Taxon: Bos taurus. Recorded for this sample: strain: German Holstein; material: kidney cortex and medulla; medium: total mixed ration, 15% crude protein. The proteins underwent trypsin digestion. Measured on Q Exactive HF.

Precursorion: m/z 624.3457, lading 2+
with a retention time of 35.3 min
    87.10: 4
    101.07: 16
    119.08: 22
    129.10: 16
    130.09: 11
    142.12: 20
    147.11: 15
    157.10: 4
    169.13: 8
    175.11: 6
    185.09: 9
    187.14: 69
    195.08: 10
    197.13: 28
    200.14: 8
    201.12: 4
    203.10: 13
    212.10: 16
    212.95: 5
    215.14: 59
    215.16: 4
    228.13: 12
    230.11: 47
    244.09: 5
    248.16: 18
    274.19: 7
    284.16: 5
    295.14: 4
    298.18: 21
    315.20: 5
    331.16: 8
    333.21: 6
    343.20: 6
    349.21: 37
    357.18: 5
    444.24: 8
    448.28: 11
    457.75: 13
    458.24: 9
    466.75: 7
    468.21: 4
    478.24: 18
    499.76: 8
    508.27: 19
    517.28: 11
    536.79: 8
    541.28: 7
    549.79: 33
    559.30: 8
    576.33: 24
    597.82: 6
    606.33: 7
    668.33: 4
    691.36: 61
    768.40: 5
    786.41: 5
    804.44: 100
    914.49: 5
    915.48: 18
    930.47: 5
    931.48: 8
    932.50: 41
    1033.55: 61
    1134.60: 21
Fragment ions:
y1 +K: 147.11
y2 +T: 248.16
y3 +T: 349.21
y4 +V: 448.28
y5 +Q: 576.33
y6 +D: 691.36
y7 +L: 804.44
y8 +Q: 932.50
y8++: 466.75
y9 +T: 1033.55
y9++: 517.28
y10 +T: 1134.60
b2 +IT: 215.14
b4 +TQ: 444.24
y1-H2O: 129.10
y1-NH3: 130.09
y5-NH3: 559.30
y8-H2O: 914.49
y8-NH3: 915.48
y8-H2O++: 457.75
y8-NH3++: 458.24
y9-H2O++: 508.27
b2-H2O: 197.13
b3-H2O: 298.18
a2: 187.14
internal TT-CO: 175.11
internal TT-H2O: 185.09
internal QV-CO: 200.14
internal VT: 201.12
internal TT: 203.10
internal TQ-H2O: 212.10
internal QV: 228.13
internal TQ: 230.11
internal DQ: 244.09
internal TTQ: 331.16
internal TQL: 343.20
internal QLD: 357.18
immonium Q: 101.07
Match: ITTQLDQVTTK
Estimated probability: 99%
Modifications: none
Molecular formula: C53H94N14O20
Precursor error: -0.0 ppm
Intensity explained: 79%
Cleavages seen: 10 of 10
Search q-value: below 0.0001
Source protein: Early endosome antigen 1 (EEA1, A0AAA9T7M1)
Taxon: Bos taurus
Neutral mass: 1246.677 Da